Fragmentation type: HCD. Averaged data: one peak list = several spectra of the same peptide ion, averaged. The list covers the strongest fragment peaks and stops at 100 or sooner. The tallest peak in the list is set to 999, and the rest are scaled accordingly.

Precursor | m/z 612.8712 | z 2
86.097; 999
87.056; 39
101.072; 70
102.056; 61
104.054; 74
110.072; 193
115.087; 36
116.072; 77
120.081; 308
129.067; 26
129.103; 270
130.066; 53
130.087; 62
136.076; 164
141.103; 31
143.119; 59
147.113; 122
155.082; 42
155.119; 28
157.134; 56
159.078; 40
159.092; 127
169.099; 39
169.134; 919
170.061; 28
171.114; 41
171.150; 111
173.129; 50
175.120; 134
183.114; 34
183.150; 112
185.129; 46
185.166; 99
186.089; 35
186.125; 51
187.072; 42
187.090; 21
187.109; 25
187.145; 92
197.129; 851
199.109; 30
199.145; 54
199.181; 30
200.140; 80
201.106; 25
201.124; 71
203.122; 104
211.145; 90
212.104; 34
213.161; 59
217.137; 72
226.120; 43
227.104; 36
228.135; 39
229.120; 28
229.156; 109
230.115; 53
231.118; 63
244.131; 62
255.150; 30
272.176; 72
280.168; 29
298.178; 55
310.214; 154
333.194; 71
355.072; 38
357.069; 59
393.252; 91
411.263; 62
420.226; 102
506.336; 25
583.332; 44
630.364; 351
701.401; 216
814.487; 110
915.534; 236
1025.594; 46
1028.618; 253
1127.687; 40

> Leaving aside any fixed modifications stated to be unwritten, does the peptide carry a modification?
Nope.

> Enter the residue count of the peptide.
11 residues in total.

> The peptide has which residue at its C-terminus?
Lysine, symbol K.

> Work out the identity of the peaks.
* 86.097 = imm. L/I
* 169.134 = a2
* 197.129 = b2
* 630.364 = y5
* 129.103 = y1-18
* 1028.618 = y9
* 915.534 = y8
* 701.401 = y6
* 310.214 = b3
* 159.092 = imm. W
* 147.113 = y1
* 183.150 = int. PL-28
* 814.487 = y7
* 420.226 = y3
* 185.166 = int. VI-28
* 393.252 = b4-18
* 211.145 = int. PL
* 201.124 = int. LS
* 333.194 = y2
* 411.263 = b4
* 130.087 = y1-17
* 213.161 = int. VI
* 157.134 = int. IA-28
* 298.178 = int. PLS
* 173.129 = int. LS-28
* 185.129 = int. IA
* 1127.687 = y10
* 169.099 = int. AP
* 183.114 = int. LS-18
* 141.103 = int. AP-28
* 280.168 = int. PLS-18
* 506.336 = b5-18

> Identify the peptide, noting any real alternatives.
- PVITIAPLSWK (prob. 99%)